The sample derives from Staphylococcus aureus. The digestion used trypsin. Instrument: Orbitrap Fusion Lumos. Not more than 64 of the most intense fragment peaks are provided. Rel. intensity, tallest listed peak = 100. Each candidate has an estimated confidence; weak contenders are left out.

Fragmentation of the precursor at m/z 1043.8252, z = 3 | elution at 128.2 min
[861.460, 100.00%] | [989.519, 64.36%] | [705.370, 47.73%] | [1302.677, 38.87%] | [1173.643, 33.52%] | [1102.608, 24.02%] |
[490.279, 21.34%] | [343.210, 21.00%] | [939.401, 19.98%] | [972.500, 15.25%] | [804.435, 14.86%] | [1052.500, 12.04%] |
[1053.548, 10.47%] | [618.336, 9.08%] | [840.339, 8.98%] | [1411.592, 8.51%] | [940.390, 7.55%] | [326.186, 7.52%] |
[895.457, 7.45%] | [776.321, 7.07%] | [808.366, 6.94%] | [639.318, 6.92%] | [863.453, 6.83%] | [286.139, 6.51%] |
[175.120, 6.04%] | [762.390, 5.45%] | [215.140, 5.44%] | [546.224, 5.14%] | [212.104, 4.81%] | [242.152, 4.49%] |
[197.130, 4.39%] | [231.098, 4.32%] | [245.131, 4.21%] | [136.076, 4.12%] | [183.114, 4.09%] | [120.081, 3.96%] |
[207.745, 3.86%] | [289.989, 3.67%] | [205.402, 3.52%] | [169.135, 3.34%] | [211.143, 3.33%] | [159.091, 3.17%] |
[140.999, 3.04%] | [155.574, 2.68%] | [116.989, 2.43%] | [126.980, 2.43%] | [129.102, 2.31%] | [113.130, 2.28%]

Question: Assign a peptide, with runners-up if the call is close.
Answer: MMLGEDYVITEEMGDIEALQGVSQFPAR
P(correct): 99%

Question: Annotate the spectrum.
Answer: 175.120 = y1, 343.210 = y3, 490.279 = y4, 618.336 = y5, 705.370 = y6, 804.435 = y7, 861.460 = y8, 989.519 = y9, 1102.608 = y10, 1173.643 = y11, 1302.677 = y12, 840.339 = b7, 939.401 = b8, 326.186 = y3-NH3, 972.500 = y9-NH3, 197.130 = int IT-H2O, 215.140 = int IT, 231.098 = int TE, 242.152 = int LQ, 245.131 = int ML, 286.139 = int GDI, 120.081 = imm(F), 136.076 = imm(Y)